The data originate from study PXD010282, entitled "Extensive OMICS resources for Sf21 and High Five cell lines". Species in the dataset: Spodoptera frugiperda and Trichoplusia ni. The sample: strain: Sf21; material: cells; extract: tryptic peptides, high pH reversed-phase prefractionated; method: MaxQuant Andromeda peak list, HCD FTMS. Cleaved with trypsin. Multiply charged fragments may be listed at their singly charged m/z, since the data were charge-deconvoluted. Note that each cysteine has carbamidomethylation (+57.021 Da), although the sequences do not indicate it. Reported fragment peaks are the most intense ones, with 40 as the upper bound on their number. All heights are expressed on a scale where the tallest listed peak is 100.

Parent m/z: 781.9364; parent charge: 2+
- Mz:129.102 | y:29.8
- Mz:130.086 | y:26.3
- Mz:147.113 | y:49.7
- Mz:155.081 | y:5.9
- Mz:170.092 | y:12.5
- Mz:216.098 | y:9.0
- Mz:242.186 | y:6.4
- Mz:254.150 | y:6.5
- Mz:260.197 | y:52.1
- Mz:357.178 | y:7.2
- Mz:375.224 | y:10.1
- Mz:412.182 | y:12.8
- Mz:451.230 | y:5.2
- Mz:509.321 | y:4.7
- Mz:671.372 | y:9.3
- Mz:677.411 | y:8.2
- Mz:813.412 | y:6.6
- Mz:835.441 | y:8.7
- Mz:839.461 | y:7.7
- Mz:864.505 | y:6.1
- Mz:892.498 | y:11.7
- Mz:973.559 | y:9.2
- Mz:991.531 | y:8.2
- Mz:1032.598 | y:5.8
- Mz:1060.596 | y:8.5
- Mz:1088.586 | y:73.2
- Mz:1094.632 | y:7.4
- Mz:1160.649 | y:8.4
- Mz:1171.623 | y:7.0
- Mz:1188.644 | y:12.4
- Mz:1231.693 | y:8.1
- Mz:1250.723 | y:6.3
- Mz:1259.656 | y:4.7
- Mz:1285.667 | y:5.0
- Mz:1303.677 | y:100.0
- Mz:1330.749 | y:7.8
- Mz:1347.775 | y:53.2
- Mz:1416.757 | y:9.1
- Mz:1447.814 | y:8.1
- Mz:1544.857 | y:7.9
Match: GGTPGVVRPAPAQDIK (99%)
PTMs: none; Chemical formula: C68H115N21O21; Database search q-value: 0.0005; Order not shown by the fragments: G1-T3, G5-V6, V7-R8, P9-A10, P11-A12
Marked peaks: 1303.677 b14, 1347.775 y13, 260.197 y2, 147.113 y1, 129.102 y1-H2O, 130.086 y1-NH3, 412.182 PAQD internal, 1188.644 b13, 892.498 b10, 375.224 y3, 671.372 y6, 1416.757 b15, 216.098 b3, 1060.596 b12, 1160.649 a13, 1330.749 y13-NH3, 839.461 y8, 1094.632 y10, 357.178 QDI internal, 1171.623 b13-NH3, 254.150 PGV internal, 242.186 y2-H2O, 1250.723 y12, 864.505 a10, 155.081 PG internal, 1032.598 a12, 451.230 b6-H2O, 1285.667 b14-H2O, 509.321 PGVVR internal